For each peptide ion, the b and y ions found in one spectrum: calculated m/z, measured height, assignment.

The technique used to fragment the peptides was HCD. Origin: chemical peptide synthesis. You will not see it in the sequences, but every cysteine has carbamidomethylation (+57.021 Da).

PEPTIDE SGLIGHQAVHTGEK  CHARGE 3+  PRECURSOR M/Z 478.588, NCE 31
145.061 118 b2
147.113 157 y1
167.092 66 y3^2
258.145 466 b3
276.155 15 y2
286.145 86 y5^2
333.177 112 y3
371.229 14 b4
434.225 227 y4
435.227 45 y8^2
500.770 28 b10^2
503.757 418 y9^2
532.268 999 y10^2
551.294 16 b11^2
565.309 16 b6
571.283 266 y5
579.804 196 b12^2
588.810 768 y11^2
644.326 72 b13^2
645.352 162 y12^2
670.352 100 y6
673.862 241 y13^2
693.368 12 b7
741.389 207 y7
764.405 76 b8
863.473 58 b9
869.448 242 y8
1006.506 15 y9
1063.528 43 y10

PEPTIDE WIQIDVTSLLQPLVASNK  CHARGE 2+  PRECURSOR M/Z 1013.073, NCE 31
147.113 52 y1
261.156 121 y2
300.171 413 b2
348.188 220 y3
419.225 461 y4
428.229 574 b3
518.293 198 y5
541.313 51 b4
631.377 29 y6
656.340 83 b5
728.430 999 y7
755.409 54 b6
856.489 145 y8
943.488 12 b8
969.573 166 y9
1056.572 26 b9
1082.657 64 y10
1169.689 112 y11
1270.737 182 y12
1369.805 39 y13
1484.832 95 y14
1597.916 14 y15

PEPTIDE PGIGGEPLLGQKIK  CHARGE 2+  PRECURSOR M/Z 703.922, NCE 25
147.113 85 y1
155.081 234 b2
260.197 132 y2
268.166 212 b3
325.187 95 b4
382.208 30 b5
388.292 86 y3
511.251 716 b6
570.343 155 y11^2
573.372 208 y5
626.885 283 y12^2
630.869 486 b13^2
655.396 242 y13^2
686.456 91 y6
721.388 109 b8
799.540 30 y7
834.472 138 b9
896.593 999 y8
1019.552 96 b11
1025.635 65 y9
1082.657 140 y10
1139.678 410 y11
1147.647 117 b12
1252.762 59 y12
1309.784 74 y13

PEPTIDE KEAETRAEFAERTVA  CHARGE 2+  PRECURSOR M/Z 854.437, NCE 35
189.123 54 y2
258.145 40 b2
329.182 58 b3
446.272 355 y4
458.225 65 b4
458.230 65 b8^2
567.283 74 b10^2
575.304 115 y10^2
575.315 115 y5
625.828 856 y11^2
631.804 107 b11^2
646.352 105 y6
690.349 151 y12^2
709.855 421 b12^2
715.373 124 b6
725.868 999 y13^2
760.379 106 b13^2
790.389 82 y14^2
793.420 277 y7
809.913 162 b14^2
915.453 201 b8
922.463 155 y8
993.500 307 y9
1133.559 86 b10
1262.601 105 b11

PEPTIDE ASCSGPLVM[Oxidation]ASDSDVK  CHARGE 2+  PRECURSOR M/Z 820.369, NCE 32
147.113 155 y1
159.076 115 b2
246.181 323 y2
319.107 90 b3
361.208 72 y3
406.139 39 b4
448.240 211 y4
463.161 74 b5
484.224 41 y9^2
560.213 22 b6
563.267 139 y5
589.292 411 y11^2
617.803 117 y12^2
650.299 350 y6
661.319 42 y13^2
673.297 54 b7
721.336 492 y7
741.334 96 y14^2
772.366 60 b8
868.372 999 y8
919.401 22 b9
967.440 518 y9
1080.524 97 y10
1177.577 599 y11
1234.598 461 y12
1321.630 386 y13
1481.661 19 y14

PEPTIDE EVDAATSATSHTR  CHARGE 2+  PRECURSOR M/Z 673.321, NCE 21
175.119 68 y1
229.118 154 b2
276.167 117 y2
344.145 123 b3
413.226 115 y3
415.182 247 b4
466.233 53 y9^2
486.219 358 b5
500.258 161 y4
501.752 315 y10^2
559.265 531 y11^2
587.267 174 b6
601.305 294 y5
608.799 97 y12^2
672.342 412 y6
745.336 60 b8
759.374 607 y7
846.384 76 b9
860.422 999 y8
931.459 407 y9
1002.496 147 y10
1117.523 290 y11
1171.523 61 b12

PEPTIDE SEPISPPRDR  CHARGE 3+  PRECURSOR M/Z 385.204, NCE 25
175.119 50 y1
217.082 124 b2
272.154 1 y4^2
290.146 4 y2
314.135 1 b3
320.680 46 y5^2
364.196 215 y6^2
420.738 149 y7^2
469.264 999 y8^2
533.786 2 y9^2
543.300 3 y4
640.353 13 y5
727.385 24 y6
840.469 4 y7

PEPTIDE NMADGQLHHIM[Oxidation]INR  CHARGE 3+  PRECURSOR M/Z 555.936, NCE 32
175.119 45 y1
246.091 231 b2
289.162 31 y2
317.128 83 b3
331.686 5 y5^2
400.216 74 y6^2
402.246 28 y3
432.155 9 b4
468.745 155 y7^2
525.287 87 y8^2
549.281 77 y4
589.317 20 y9^2
617.827 421 y10^2
662.365 104 y5
675.341 519 y11^2
689.324 6 b12^2
710.859 999 y12^2
776.380 69 y13^2
799.424 198 y6
936.483 96 y7
1049.567 17 y8

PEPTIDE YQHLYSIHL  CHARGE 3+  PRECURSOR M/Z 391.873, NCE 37
132.102 63 y1
215.098 9 b3^2
269.161 999 y2
292.129 20 b2
382.245 68 y3
429.188 271 b3
441.745 12 y7^2
469.277 87 y4
542.272 32 b4
632.340 79 y5
745.424 43 y6
792.367 10 b6

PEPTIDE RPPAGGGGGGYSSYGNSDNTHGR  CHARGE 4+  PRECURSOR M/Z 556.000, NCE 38
175.119 84 y1
185.103 58 y3^2
232.140 420 y2
235.627 28 y4^2
240.140 16 b5^2
254.161 310 b2
268.651 67 b6^2
292.649 38 y5^2
297.161 200 b7^2
325.672 350 b8^2
350.162 22 y6^2
354.183 307 b9^2
369.199 348 y3
382.694 250 b10^2
393.678 132 y7^2
422.251 39 b4
464.225 37 b11^2
470.247 174 y4
479.210 403 y9^2
479.272 52 b5
507.741 42 b12^2
536.294 127 b6
560.742 286 y10^2
584.290 337 y5
593.315 152 b7
604.258 158 y11^2
647.774 137 y12^2
650.337 166 b8
699.317 281 y6
707.358 174 b9
764.380 999 b10
786.349 382 y7
900.392 211 y8
927.443 130 b11
957.413 512 y9
1120.477 99 y10
1207.509 27 y11

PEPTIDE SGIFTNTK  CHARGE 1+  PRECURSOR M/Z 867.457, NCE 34
147.113 145 y1
248.160 409 y2
258.145 947 b3
362.203 839 y3
405.213 179 b4
463.251 999 y4
506.261 180 b5
610.320 743 y5
620.304 77 b6
721.352 102 b7
723.404 104 y6
780.425 52 y7

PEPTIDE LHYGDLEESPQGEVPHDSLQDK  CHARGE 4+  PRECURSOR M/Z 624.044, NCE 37
147.113 895 y1
251.150 525 b2
262.140 257 y2
414.214 195 b3
421.704 186 y7^2
470.230 579 y8^2
471.235 175 b4
483.904 450 y13^3
586.262 467 b5
590.314 329 y5
612.796 232 y11^2
699.346 519 b6
705.341 376 y6
725.352 243 y13^2
833.389 168 y15^2
842.400 191 y7
939.453 999 y8
957.431 243 b8
1038.521 211 y9

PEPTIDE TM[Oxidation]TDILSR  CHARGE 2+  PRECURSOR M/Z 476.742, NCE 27
175.119 52 y1
249.090 322 b2
262.151 85 y2
350.138 42 b3
352.701 5 y6^2
375.235 134 y3
426.218 75 y7^2
465.165 44 b4
488.319 158 y4
578.249 23 b5
603.346 210 y5
691.333 6 b6
704.394 999 y6
851.429 39 y7